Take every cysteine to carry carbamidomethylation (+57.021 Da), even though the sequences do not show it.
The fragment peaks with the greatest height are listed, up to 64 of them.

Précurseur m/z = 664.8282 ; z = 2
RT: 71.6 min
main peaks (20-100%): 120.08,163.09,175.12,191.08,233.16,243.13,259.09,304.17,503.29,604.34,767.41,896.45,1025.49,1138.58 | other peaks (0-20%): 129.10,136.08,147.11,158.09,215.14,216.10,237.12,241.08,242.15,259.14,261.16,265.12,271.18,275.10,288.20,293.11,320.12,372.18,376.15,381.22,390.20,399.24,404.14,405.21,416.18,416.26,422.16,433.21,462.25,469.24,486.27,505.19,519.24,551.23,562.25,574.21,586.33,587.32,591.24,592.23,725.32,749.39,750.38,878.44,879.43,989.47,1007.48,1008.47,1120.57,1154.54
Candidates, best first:
  [+43.0058]-FLEEYTSQLR (0.99)
Chemical formula: C59H89N15O20
Precursor error: +0.8 ppm
Share of listed intensity explained: 89%
Cleavages seen: 9 of 9
Protein match: WASH complex subunit 4 (WASHC4, Q2M389)
Position in protein: 34-43
Precursor neutral mass: 1327.642 Da
Peak identities: 120.08: Imm-F | 136.08: Imm-Y | 158.09: y1-NH3 | 163.09: a1 | 175.12: y1 | 191.08: b1 | 215.14: internal-LE-CO | 216.10: internal-SQ | 237.12: internal-YT-CO | 241.08: internal-EE-H2O | 242.15: internal-QL | 243.13: internal-LE | 259.09: internal-EE | 265.12: internal-YT | 271.18: y2-NH3 | 275.10: internal-EY-H2O | 288.20: y2 | 293.11: internal-EY | 304.17: b2 | 372.18: internal-LEE | 399.24: y3-NH3 | 404.14: internal-EEY-H2O | 405.21: a3 | 416.26: y3 | 422.16: internal-EEY | 433.21: b3 | 486.27: y4-NH3 | 503.29: y4 | 562.25: b4 | 586.33: y5-H2O | 587.32: y5-NH3 | 604.34: y5 | 725.32: b5 | 749.39: y6-H2O | 750.38: y6-NH3 | 767.41: y6 | 878.44: y7-H2O | 879.43: y7-NH3 | 896.45: y7 | 1007.48: y8-H2O | 1008.47: y8-NH3 | 1025.49: y8 | 1120.57: y9-H2O | 1138.58: y9 | 1154.54: b9

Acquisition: The material is from Homo sapiens. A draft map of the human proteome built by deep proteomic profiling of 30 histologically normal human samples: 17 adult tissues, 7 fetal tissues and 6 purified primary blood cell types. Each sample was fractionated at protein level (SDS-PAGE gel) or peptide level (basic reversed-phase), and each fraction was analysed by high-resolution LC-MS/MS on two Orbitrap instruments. Conditions of this sample: clinical group: histologically normal; time: adult; material: monocytes; extract: basic reversed-phase peptide fractionation; method: basic reversed-phase fractionation, LTQ Orbitrap Elite; fraction: 24. Proteins were subjected to digestion with trypsin. Ion dissociation was performed by HCD.